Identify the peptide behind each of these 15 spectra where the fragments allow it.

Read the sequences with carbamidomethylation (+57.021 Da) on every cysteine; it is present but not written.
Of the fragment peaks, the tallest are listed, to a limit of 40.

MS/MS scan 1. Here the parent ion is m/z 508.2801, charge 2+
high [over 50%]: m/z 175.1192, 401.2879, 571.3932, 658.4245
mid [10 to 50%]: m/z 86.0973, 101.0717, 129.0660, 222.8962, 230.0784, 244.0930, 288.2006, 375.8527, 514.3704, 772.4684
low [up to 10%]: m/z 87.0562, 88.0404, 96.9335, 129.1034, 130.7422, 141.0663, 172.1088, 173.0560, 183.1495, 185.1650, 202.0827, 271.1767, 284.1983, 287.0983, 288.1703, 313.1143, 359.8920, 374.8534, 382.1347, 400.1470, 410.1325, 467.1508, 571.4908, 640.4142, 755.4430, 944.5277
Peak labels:
y1+ +R	175.1192
y2+ +I	288.2006
y3+ +L	401.2879
y4+ +L	514.3704
y5+ +G	571.3932
y6+ +S	658.4245
y7+ +N	772.4684
b2+ +AG	129.0660
b3+ +D	244.0930
y2-NH3+	271.1767
y6-H2O+	640.4142
y7-NH3+	755.4430
a2+	101.0717
int. GD	173.0560
int. NS	202.0827
int. DN	230.0784
int. GLL	284.1983
int. GDN	287.0983
imm(L/I)	86.0973
imm(N)	87.0562
imm(D)	88.0404
Leading candidate: AGDNSGLLIR
Chance of being right: 0.99
Close rivals: none

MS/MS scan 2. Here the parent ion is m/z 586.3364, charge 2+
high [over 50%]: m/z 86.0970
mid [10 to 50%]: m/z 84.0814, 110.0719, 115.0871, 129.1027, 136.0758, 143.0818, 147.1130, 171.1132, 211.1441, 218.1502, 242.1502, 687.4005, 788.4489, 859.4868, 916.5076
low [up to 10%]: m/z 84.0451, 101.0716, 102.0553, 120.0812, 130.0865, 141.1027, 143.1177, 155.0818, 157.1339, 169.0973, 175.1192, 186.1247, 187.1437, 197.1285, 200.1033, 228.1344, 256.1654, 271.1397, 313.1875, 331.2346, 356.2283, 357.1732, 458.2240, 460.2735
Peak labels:
y1+ +K	147.1130
y2+ +A	218.1502
y3+ +I	331.2346
y4+ +E	460.2735
y7+ +GAV	687.4005
y8+ +T	788.4489
y9+ +A	859.4868
y10+ +G	916.5076
b2+ +AA	143.0818
b3+ +L	256.1654
b4+ +G	313.1875
y1-H2O+	129.1027
y1-NH3+	130.0865
a2+	115.0871
int. LG-CO	143.1177
int. LG	171.1132
int. GAV	228.1344
int. ALG	242.1502
imm(E-H2O)	84.0451
imm(K-NH3)	84.0814
imm(L/I)	86.0970
imm(E)	102.0553
Leading candidate: AALGATGAVEIAK
Chance of being right: 0.99
Close rivals: none

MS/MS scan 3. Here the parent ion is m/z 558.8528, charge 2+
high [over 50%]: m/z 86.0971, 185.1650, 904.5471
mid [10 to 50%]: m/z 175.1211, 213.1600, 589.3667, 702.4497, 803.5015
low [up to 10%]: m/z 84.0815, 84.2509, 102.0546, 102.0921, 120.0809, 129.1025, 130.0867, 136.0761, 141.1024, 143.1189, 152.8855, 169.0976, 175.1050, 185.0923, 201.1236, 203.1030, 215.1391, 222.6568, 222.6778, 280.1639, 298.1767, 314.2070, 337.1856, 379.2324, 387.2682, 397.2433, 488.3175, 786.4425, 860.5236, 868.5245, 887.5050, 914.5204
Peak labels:
y1+ +R	175.1211
y3+ +VL	387.2682
y4+ +T	488.3175
y5+ +T	589.3667
y6+ +L	702.4497
y7+ +T	803.5015
y8+ +T	904.5471
b2+ +IV	213.1600
b3+ +T	314.2070
b4-H2O+	397.2433
a2+	185.1650
int. TT-H2O	185.0923
int. VT	201.1236
int. TT	203.1030
int. TL	215.1391
imm(L/I)	86.0971
Leading candidate: IVTTLTTVLR
Chance of being right: 0.99
Close rivals: none

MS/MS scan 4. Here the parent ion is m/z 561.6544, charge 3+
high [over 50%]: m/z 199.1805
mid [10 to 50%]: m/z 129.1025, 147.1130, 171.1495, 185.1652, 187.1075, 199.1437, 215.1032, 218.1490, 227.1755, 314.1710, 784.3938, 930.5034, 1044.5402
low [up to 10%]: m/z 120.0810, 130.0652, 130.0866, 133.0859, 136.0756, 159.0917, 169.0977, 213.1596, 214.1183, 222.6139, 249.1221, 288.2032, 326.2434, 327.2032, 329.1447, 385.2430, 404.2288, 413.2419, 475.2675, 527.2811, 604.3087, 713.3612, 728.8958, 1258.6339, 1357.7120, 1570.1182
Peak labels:
y1+ +K	147.1130
y2+ +A	218.1490
y3+ +W	404.2288
y4+ +A	475.2675
y5+ +E	604.3087
y8+ +PTK	930.5034
y9+ +N	1044.5402
y11+ +DV	1258.6339
y12+ +V	1357.7120
y13++ +V	728.8958
b2+ +II	227.1755
b3+ +V	326.2434
y1-H2O+	129.1025
y1-NH3+	130.0866
a2+	199.1805
int. VV-CO	171.1495
int. IV-CO	185.1652
int. VD-CO	187.1075
int. VV	199.1437
int. IV	213.1596
int. VN	214.1183
int. VD	215.1032
int. VVD	314.1710
int. PTK	327.2032
int. DVN	329.1447
int. VVDV	413.2419
int. PTKEA	527.2811
int. PTKEAW	713.3612
imm(W)	159.0917
Leading candidate: IIVVDVNPTKEAWAK
Chance of being right: 0.99
Close rivals: none

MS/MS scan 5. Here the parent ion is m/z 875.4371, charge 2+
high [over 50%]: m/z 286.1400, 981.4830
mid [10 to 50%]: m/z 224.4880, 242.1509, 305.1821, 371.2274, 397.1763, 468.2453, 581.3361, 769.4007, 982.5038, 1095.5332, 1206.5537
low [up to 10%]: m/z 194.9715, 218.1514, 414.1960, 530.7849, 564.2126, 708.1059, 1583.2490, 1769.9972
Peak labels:
y2+ +AK	218.1514
y3+ +S	305.1821
y4+ +Y	468.2453
y5+ +L	581.3361
y7+ +ST	769.4007
y10+ +NPD	1095.5332
b3+ +LGD	286.1400
b9+	981.4830
y11-NH3+	1206.5537
int. LQ	242.1509
int. GDLQ	414.1960
Leading candidate: LGDLQQNPDSTLYSAK
Chance of being right: 0.90
Close rivals: none

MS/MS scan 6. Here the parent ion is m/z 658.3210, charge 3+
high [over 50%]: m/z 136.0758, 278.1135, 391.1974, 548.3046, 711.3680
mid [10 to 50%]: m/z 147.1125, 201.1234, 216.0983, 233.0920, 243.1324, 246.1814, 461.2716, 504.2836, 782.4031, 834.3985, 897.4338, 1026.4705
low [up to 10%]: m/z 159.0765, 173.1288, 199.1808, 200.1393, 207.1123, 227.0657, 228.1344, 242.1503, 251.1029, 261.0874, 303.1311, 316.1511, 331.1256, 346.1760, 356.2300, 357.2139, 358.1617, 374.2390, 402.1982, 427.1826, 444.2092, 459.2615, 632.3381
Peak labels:
y1+ +K	147.1125
y2+ +V	246.1814
y3+ +Q	374.2390
y4+ +S	461.2716
y5+ +S	548.3046
y6+ +Y	711.3680
y7+ +A	782.4031
y8+ +D	897.4338
y9+ +E	1026.4705
b2+ +YN	278.1135
b3+ +I	391.1974
b4+ +I	504.2836
b5+ +Q	632.3381
b7+ +SD	834.3985
y3-H2O+	356.2300
y3-NH3+	357.2139
b2-NH3+	261.0874
int. NI-CO	200.1393
int. QS	216.0983
int. NI	228.1344
int. YS-H2O	233.0920
int. IQ	242.1503
int. LE	243.1324
int. YS	251.1029
int. SSQ	303.1311
int. SDL	316.1511
int. QSD	331.1256
int. DLE	358.1617
int. SSQV	402.1982
int. IQSD	444.2092
imm(Y)	136.0758
Leading candidate: YNIIQSDLEDAYSSQVK
Chance of being right: 0.99
Close rivals: none

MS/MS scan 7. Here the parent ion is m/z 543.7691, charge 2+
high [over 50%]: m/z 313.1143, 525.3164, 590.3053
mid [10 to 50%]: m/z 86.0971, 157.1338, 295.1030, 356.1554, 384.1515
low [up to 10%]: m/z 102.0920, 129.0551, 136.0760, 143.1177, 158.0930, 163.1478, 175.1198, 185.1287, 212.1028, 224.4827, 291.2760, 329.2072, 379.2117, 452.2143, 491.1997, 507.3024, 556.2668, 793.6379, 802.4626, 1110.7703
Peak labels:
y1+ +R	175.1198
y3+ +FG	379.2117
y5+ +PN	590.3053
b3+ +(pyro)-QSN	313.1143
b4+ +A	384.1515
y1-NH3+	158.0930
b3-H2O+	295.1030
a4+	356.1554
int. AI-CO	157.1338
int. AI	185.1287
int. PN	212.1028
imm(L/I)	86.0971
Leading candidate: (pyro)-QSNAIPNFGR
Chance of being right: 0.98
Close rivals: none

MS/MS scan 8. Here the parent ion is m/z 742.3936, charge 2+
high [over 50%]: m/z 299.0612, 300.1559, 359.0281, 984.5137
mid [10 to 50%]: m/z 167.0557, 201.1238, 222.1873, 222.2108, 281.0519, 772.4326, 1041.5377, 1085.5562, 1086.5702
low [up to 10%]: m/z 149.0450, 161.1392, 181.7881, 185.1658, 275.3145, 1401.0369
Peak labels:
y6+	772.4326
y8+ +PD	984.5137
y9+ +T	1085.5562
b3+ +ADL	300.1559
Leading candidate: ADLVTPDELQQVR
Chance of being right: 0.90
Close rivals: none

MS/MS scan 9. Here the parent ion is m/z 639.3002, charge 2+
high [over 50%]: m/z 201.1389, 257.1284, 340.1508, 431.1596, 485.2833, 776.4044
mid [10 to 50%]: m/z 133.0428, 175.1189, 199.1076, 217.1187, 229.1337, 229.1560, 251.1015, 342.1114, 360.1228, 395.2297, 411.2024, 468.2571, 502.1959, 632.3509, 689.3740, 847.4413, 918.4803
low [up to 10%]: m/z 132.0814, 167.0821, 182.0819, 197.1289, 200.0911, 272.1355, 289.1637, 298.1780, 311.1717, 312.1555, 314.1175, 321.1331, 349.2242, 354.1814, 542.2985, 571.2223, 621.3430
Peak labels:
y1+ +R	175.1189
y6+	776.4044
y7+ +A	847.4413
b4+	431.1596
b5+ +A	502.1959
y2-H2O+	272.1355
a2+	199.1076
Leading candidate: EPGM(ox)AKRSDDR
Chance of being right: 0.75
Close rivals: another sequence or form (confidence 0.25)

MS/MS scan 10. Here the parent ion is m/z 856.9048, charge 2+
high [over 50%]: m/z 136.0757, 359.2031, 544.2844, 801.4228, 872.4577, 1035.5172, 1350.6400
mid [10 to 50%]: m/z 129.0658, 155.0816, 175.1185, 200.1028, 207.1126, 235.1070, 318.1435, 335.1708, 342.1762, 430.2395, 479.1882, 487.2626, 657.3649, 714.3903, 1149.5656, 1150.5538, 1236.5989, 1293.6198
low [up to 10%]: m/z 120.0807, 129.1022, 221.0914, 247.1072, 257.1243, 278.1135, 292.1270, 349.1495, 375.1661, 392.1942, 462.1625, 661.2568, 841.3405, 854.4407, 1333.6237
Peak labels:
y1+ +R	175.1185
y3+ +PS	359.2031
y4+ +A	430.2395
y5+ +G	487.2626
y6+ +G	544.2844
y7+ +L	657.3649
y8+ +G	714.3903
y9+ +S	801.4228
y10+ +A	872.4577
y11+ +Y	1035.5172
y12+ +N	1149.5656
y13+ +S	1236.5989
y14+ +G	1293.6198
y15+ +G	1350.6400
b2+ +AG	129.0658
b3+ +A	200.1028
b9+	841.3405
y3-NH3+	342.1762
y10-H2O+	854.4407
y15-NH3+	1333.6237
b8-NH3+	661.2568
int. AY-CO	207.1126
int. YG	221.0914
int. AY	235.1070
int. NY	278.1135
int. GAY	292.1270
int. NYA	349.1495
imm(Y)	136.0757
Leading candidate: AGAYGGSNYASGLGGAPSR
Chance of being right: 0.99
Close rivals: none

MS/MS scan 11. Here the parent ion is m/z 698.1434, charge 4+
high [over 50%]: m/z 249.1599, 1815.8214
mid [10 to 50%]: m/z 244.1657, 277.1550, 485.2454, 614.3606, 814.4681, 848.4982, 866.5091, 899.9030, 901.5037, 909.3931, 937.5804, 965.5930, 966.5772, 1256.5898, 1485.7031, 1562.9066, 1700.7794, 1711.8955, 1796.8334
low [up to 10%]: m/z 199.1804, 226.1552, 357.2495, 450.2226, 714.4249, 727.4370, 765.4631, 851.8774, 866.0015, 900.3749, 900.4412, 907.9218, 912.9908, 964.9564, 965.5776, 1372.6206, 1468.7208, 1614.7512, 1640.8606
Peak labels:
y2+ +PK	244.1657
y3+ +L	357.2495
y6+ +LEQ	727.4370
y7+ +S	814.4681
y8+ +S	901.5037
y16+	1640.8606
y17+ +A	1711.8955
y18++ +I	912.9908
b7+	765.4631
b8+ +T	866.5091
b9+ +V	965.5776
b15+	1562.9066
b17++ +PA	866.0015
y2-H2O+	226.1552
b8-H2O+	848.4982
a2+	199.1804
a9+	937.5804
Leading candidate: LLERPGVTVIAAARDPASASSLEQLPK
Chance of being right: 0.99
Close rivals: none

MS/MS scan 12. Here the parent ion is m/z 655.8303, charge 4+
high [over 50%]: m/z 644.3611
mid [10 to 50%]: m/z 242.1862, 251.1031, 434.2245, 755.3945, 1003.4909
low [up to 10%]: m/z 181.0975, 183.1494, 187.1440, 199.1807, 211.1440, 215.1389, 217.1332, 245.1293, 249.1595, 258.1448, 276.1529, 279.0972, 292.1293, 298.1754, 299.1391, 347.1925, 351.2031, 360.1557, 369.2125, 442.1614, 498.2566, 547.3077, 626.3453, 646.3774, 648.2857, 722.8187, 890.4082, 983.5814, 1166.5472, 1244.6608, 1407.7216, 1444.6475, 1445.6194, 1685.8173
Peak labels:
y2+ +EK	276.1529
y3+ +A	347.1925
y4+ +S	434.2245
y5+ +L	547.3077
y6+ +P	644.3611
b2+ +LK	242.1862
b10+	1244.6608
b11+ +Y	1407.7216
b13+ +YD	1685.8173
y2-H2O+	258.1448
y6-H2O+	626.3453
y7-NH3+	755.3945
int. PL-CO	183.1494
int. PL	211.1440
int. PF-CO	217.1332
int. PF	245.1293
int. YD-CO	251.1031
int. YD	279.0972
int. YQ	292.1293
int. PLS	298.1754
int. PFD	360.1557
int. PLSA	369.2125
int. YYD	442.1614
int. PLSAE	498.2566
Leading candidate: LKPFDCKELLYYDYQPLSAEK
Chance of being right: 0.90
Close rivals: none

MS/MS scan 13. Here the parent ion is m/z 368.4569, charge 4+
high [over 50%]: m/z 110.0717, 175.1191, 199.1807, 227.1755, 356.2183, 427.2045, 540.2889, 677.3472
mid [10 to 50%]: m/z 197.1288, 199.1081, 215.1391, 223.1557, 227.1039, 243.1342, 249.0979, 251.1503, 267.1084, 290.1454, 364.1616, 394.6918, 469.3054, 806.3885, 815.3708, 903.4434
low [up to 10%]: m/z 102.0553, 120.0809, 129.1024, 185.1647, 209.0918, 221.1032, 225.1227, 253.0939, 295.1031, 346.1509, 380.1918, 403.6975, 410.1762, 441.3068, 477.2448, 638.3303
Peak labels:
y1+ +R	175.1191
y2+ +D	290.1454
y3+ +H	427.2045
y4+ +I	540.2889
y5+ +H	677.3472
y6+ +E	806.3885
y6++	403.6975
y7+ +P	903.4434
b2+ +LL	227.1755
b3+ +E	356.2183
b4+ +L	469.3054
y3-NH3+	410.1762
y6-H2O++	394.6918
a2+	199.1807
a4+	441.3068
int. VP	197.1288
int. PE-CO	199.1081
int. PE-H2O	209.0918
int. LE-CO	215.1391
int. HI-CO	223.1557
int. LE-H2O	225.1227
int. PE	227.1039
int. LE	243.1342
int. EH-H2O	249.0979
int. HI	251.1503
int. HD	253.0939
int. EH	267.1084
int. PEH-H2O	346.1509
int. PEH	364.1616
int. EHI	380.1918
int. PEHI	477.2448
imm(E)	102.0553
imm(H)	110.0717
Leading candidate: LLELVPEHIHDR
Chance of being right: 0.99
Close rivals: none

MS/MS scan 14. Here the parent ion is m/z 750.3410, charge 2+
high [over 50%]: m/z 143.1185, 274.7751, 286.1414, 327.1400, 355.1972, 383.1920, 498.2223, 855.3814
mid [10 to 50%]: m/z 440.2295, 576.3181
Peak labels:
y3+ +NHG	327.1400
y4+ +I	440.2295
y8+	855.3814
b4+	383.1920
b5+ +D	498.2223
a4+	355.1972
int. GLD	286.1414
Leading candidate: (pyro)-QTGLDFSQAEINHG
Chance of being right: 0.90
Close rivals: none

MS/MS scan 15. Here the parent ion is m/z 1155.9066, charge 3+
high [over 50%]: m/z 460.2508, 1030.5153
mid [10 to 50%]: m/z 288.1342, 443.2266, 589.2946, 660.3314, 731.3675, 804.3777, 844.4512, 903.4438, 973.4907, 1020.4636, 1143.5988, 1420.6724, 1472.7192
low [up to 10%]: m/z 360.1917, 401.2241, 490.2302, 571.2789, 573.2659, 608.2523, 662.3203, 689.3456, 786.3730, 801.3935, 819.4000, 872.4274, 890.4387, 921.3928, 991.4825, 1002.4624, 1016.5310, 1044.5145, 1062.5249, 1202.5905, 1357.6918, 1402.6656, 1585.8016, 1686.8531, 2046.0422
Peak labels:
y4+	460.2508
y5+ +E	589.2946
y6+ +A	660.3314
y7+ +A	731.3675
y8+ +L	844.4512
y9+ +E	973.4907
y10+ +G	1030.5153
y11+ +L	1143.5988
y13+ +DV	1357.6918
y14+ +D	1472.7192
y15+ +L	1585.8016
y16+ +T	1686.8531
y19+ +PVY	2046.0422
y23++	1202.5905
b2+ +TW	288.1342
b7+	819.4000
b8+ +A	890.4387
b9+ +T	991.4825
b10+ +A	1062.5249
b14+	1420.6724
y4-NH3+	443.2266
y5-H2O+	571.2789
b7-H2O+	801.3935
b8-H2O+	872.4274
b10-H2O+	1044.5145
b14-H2O+	1402.6656
int. PVY	360.1917
int. PYSAA	490.2302
int. PVYTLD	689.3456
Leading candidate: TWLPYSAATASGDVPVYTLDDVLGELAAEPTSR
Chance of being right: 0.99
Close rivals: none

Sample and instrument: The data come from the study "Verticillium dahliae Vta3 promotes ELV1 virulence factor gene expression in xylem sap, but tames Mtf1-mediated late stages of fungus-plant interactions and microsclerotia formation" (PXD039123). Species of origin: Verticillium dahliae JR2. Mycelium grown 5 days in potato dextrose medium; protein extraction, GFP-Trap agarose pull-down, chloroform-methanol extraction, trypsin digest with RapiGest, StageTip cleanup; nanoLC-MS/MS on Q Exactive HF (HCD), MaxQuant/Perseus label-free analysis. Proteins were proteolysed with trypsin. What were the spectra measured on? Q Exactive HF. Fragments with a clear isotope pattern were recalculated as singly charged ions.